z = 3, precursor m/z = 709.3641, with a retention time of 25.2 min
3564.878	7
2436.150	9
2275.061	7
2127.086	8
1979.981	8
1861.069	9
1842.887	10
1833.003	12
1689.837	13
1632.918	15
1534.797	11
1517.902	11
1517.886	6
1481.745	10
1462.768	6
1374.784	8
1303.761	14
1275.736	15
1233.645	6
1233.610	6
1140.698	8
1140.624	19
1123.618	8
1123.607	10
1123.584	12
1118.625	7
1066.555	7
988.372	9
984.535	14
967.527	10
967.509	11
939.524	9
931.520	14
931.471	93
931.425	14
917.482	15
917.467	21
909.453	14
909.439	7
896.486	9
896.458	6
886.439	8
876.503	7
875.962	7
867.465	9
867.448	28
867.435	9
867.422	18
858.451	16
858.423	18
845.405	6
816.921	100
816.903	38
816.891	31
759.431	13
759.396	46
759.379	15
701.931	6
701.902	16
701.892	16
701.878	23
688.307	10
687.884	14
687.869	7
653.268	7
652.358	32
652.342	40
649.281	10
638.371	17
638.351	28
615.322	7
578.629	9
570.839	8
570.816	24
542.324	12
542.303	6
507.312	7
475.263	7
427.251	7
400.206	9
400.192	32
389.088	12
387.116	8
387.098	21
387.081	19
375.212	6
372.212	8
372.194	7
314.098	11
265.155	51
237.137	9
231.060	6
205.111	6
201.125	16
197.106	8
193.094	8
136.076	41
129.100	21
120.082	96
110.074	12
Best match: GRGEPRFIAVGYVDDTQFV [confident]
Modifications: none
Molecular formula: C96H144N26O29
Precursor error: +5.3 ppm
Bond coverage: 11 of 18
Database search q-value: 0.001
Protein: HLA class I histocompatibility antigen, A alpha chain (HLA-A, P04439)
Protein's organism: Homo sapiens
Measured neutral mass: 2125.070 Da
Fragment ions:
265.155 → y2
136.076 → b3^2+
400.192 → b4
984.535 → b9
542.303 → b10^2+
1140.624 → b11
570.816 → b11^2+
652.342 → b12^2+
701.878 → b13^2+
759.396 → b14^2+
816.903 → b15^2+
867.435 → b16^2+
931.471 → b17^2+
197.106 → b2-NH3
896.486 → b8-NH3
967.509 → b9-NH3
1066.555 → b10-NH3
1123.607 → b11-NH3
858.423 → b16-H2O^2+
372.194 → a4
120.082 → imm. F

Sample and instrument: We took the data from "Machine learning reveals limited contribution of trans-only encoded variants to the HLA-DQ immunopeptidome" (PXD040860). organism=Homo sapiens. Experimental condition: run type: fraction series; strain: IHW09004; material: HLA-homozygous B lymphoblastoid cells; medium: RPMI with 15% fetal bovine serum and sodium pyruvate; extract: HLA-DQ-bound peptides (SPVL3 antibody affinity eluate); fraction: RP-HPLC fraction 24. Peptides analyzed as is, no protease digest. The instrument was TripleTOF 5600.